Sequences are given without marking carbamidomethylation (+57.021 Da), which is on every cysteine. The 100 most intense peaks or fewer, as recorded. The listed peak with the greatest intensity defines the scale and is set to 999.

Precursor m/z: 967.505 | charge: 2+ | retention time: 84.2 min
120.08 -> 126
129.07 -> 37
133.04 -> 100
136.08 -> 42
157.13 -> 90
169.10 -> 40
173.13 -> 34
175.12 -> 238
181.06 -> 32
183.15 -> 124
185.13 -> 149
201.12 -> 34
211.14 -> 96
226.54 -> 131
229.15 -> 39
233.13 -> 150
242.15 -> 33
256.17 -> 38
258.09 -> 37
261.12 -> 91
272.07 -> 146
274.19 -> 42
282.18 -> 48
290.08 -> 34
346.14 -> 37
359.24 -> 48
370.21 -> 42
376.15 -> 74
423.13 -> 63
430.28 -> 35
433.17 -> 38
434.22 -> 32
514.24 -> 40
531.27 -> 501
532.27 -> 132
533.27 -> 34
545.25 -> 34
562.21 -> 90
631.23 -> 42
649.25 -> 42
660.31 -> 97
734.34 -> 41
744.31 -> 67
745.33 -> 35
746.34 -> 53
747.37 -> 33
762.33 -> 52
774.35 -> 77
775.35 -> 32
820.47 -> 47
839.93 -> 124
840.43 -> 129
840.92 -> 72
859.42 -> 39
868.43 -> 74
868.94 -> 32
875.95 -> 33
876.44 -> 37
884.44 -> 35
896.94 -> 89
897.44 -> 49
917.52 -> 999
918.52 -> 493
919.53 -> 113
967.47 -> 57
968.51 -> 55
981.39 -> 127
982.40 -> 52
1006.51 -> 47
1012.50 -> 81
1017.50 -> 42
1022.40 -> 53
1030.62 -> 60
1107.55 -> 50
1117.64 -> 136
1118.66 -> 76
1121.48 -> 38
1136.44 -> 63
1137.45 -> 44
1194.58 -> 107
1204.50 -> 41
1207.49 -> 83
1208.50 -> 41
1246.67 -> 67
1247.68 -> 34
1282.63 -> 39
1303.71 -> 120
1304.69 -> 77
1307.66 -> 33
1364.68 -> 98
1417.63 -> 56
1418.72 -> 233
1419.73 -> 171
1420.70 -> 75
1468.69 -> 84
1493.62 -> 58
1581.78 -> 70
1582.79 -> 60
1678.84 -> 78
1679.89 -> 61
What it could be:
#1 ALAPYDGESIPGGYAIALR, probability 99%
PTMs: none | Molecular formula: C88H136N22O27 | Share of listed intensity explained: 44% | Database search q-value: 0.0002 | Observed mass: 1932.995 Da
Matched peaks:
m/z 136.08: imm. Y
m/z 157.13: a2
m/z 175.12: y1
m/z 185.13: b2
m/z 256.17: b3
m/z 282.18: internal LAP
m/z 359.24: y3
m/z 376.15: internal PYD
m/z 433.17: internal PYDG
m/z 562.21: internal PYDGE
m/z 649.25: internal PYDGES
m/z 820.47: y8
m/z 839.93: y16^2
m/z 840.43: y16^2 iso1
m/z 840.92: y16^2 iso2
m/z 917.52: y9
m/z 918.52: y9 iso1
m/z 919.53: y9 iso2
m/z 1030.62: y10
m/z 1117.64: y11
m/z 1246.67: y12
m/z 1303.71: y13
m/z 1418.72: y14
m/z 1419.73: y14 iso1
m/z 1581.78: y15
m/z 1582.79: y15 iso1
m/z 1678.84: y16

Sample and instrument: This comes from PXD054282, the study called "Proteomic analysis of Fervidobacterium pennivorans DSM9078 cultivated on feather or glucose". The sample derives from Fervidobacterium pennivorans DSM 9078. The sample: strain: DSM 9078; genome: CP003260. Digestion enzyme: trypsin. Acquired on Orbitrap Exploris 480.